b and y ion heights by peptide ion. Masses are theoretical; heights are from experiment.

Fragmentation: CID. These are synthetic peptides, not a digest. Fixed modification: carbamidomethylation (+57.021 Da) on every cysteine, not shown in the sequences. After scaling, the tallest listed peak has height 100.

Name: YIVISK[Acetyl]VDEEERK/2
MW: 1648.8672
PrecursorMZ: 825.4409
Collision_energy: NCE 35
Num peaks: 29
277.155 28 b2
303.214 12 y2
376.223 26 b3
403.188 4 y6^2+
432.257 12 y3
452.722 2 y7^2+
489.307 6 b4
537.775 4 y8^2+
561.299 16 y4
576.339 4 b5
581.291 23 y9^2+
637.833 27 y10^2+
687.367 100 y11^2+
690.342 58 y5
743.909 9 y12^2+
746.445 9 b6
752.388 2 b12^2+
805.369 49 y6
845.513 8 b7
904.437 44 y7
960.540 16 b8
1074.543 33 y8
1089.583 3 b9
1161.575 92 y9
1218.625 3 b10
1274.659 42 y10
1347.668 5 b11
1373.727 20 y11
1503.769 4 b12

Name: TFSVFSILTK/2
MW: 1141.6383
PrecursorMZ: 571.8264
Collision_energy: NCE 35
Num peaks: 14
248.160 3 y2
249.123 27 b2
336.155 5 b3
361.245 4 y3
435.224 5 b4
447.768 1 y8^2+
474.329 5 y4
561.361 12 y5
669.324 2 b6
708.429 36 y6
807.497 11 y7
894.529 100 y8
895.492 25 b8
996.540 2 b9

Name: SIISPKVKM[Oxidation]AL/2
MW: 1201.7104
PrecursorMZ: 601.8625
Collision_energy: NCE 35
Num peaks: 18
201.123 35 b2
314.207 15 b3
350.174 12 y3
401.239 15 b4
401.746 38 y7^2+
445.262 50 y8^2+
478.269 15 y4
500.797 12 b9^2+
501.804 100 y9^2+
536.315 19 b10^2+
558.346 4 y10^2+
577.338 8 y5
705.433 8 y6
725.456 19 b7
802.486 88 y7
853.551 50 b8
889.518 73 y8
1002.602 38 y9

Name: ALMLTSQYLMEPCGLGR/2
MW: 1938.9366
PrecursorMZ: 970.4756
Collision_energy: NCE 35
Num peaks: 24
402.246 3 y4
429.253 2 b4
530.301 2 b5
562.277 2 y5
617.333 2 b6
659.329 100 y6
745.391 6 b7
788.372 51 y7
812.895 2 y14^2+
878.415 4 y15^2+
908.455 13 b8
919.412 30 y8
934.957 2 y16^2+
1021.539 15 b9
1032.496 16 y9
1152.579 23 b10
1195.560 14 y10
1281.622 48 b11
1323.618 3 y11
1410.650 5 y12
1511.698 3 y13
1538.705 2 b13
1708.811 5 b15
1765.832 1 b16

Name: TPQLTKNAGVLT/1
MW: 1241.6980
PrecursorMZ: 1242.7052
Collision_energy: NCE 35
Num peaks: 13
440.250 5 b4
541.298 10 b5
669.393 17 b6
702.414 8 y7
783.436 6 b7
803.462 7 y8
854.473 21 b8
911.495 8 b9
916.546 7 y9
1010.563 87 b10
1044.605 8 y10
1123.647 100 b11
1141.658 3 y11

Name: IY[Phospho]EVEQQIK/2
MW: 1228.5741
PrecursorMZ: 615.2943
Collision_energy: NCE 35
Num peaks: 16
260.197 6 y2
357.121 62 b2
372.716 7 y6^2+
388.255 10 y3
486.164 65 b3
516.314 33 y4
558.752 4 y8^2+
585.232 44 b4
645.357 81 y5
714.275 18 b5
744.425 49 y6
842.333 8 b6
873.468 100 y7
970.392 14 b7
1083.476 27 b8
1116.497 31 y8

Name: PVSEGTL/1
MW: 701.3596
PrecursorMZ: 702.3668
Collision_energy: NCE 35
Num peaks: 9
233.150 4 y2
284.160 25 b3
290.171 9 y3
413.203 64 b4
419.214 13 y4
470.225 47 b5
506.246 85 y5
571.272 100 b6
605.314 5 y6

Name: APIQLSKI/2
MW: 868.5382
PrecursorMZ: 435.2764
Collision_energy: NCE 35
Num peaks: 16
132.102 6 y1
169.097 10 b2
260.197 9 y2
282.181 7 b3
347.229 14 y3
351.231 17 y6^2+
369.729 19 b7^2+
399.758 100 y7^2+
410.240 11 b4
460.313 22 y4
523.324 13 b5
588.372 26 y5
610.356 16 b6
701.456 28 y6
738.451 34 b7
798.508 4 y7

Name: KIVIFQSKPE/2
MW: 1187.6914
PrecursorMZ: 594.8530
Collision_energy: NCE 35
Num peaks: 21
242.186 8 b2
245.113 86 y2
341.255 11 b3
373.208 8 y3
424.729 2 y7^2+
454.339 23 b4
460.240 18 y4
472.800 5 b8^2+
474.263 2 y8^2+
521.326 19 b9^2+
530.805 5 y9^2+
588.299 5 y5
601.407 9 b5
729.466 15 b6
735.367 57 y6
816.498 20 b7
848.451 40 y7
944.593 100 b8
947.520 66 y8
1041.646 2 b9
1060.604 34 y9